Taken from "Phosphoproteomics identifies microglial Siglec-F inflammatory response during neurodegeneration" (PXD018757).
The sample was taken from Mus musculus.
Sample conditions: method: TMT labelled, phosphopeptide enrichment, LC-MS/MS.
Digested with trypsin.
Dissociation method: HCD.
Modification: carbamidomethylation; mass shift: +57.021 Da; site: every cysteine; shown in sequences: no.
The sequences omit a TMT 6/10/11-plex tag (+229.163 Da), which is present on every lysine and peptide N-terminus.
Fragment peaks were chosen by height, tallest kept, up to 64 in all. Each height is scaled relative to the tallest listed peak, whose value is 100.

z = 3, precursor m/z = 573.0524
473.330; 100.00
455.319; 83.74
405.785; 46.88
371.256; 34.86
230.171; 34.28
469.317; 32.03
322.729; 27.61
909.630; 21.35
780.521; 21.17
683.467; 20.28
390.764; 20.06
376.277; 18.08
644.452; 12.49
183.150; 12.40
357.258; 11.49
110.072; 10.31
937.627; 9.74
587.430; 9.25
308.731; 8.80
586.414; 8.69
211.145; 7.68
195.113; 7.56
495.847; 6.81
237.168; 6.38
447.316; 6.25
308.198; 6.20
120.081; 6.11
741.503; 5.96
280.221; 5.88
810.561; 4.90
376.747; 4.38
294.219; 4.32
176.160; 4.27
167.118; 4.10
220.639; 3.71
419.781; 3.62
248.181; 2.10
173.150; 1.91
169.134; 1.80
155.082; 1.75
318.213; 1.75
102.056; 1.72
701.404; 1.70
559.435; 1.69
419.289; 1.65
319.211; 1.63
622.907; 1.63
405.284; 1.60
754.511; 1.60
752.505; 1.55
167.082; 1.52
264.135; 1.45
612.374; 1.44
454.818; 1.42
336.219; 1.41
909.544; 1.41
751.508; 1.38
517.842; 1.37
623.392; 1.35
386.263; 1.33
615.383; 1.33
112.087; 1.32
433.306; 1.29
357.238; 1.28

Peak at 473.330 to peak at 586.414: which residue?
A residue mass of 113.084, that of leucine or isoleucine (L/I), matches the observed gap of 113.084.

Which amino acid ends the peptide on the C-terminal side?
The residue is lysine (K).

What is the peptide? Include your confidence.
KGPPVPPLPK (confidence 0.99)

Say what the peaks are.
376.277	y1
473.330	y2
237.168	y2^2
586.414	y3
683.467	y4
780.521	y5
390.764	y5^2
587.430	b1
294.219	b1^2
644.452	b2
322.729	b2^2
741.503	b3
371.256	b3^2
419.781	b4^2
937.627	b5
469.317	b5^2
517.842	b6^2
622.907	b8^2
455.319	y2-18
559.435	a1
909.630	a5
155.082	internal GP
167.118	internal PP-28
183.150	internal PL-28
195.113	internal PP
211.145	internal PL
308.198	internal PPL
230.171	tag ion

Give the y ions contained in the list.
y1, y2, y3, y4 and y5.

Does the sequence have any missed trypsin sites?
1: after K1.

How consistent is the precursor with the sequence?
The calculated m/z is 573.0496, so the error is +4.8 ppm.

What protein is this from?
Amphiphysin (Amph, Q7TQF7), residues 299 to 308; number of other genes with the same peptide: 1.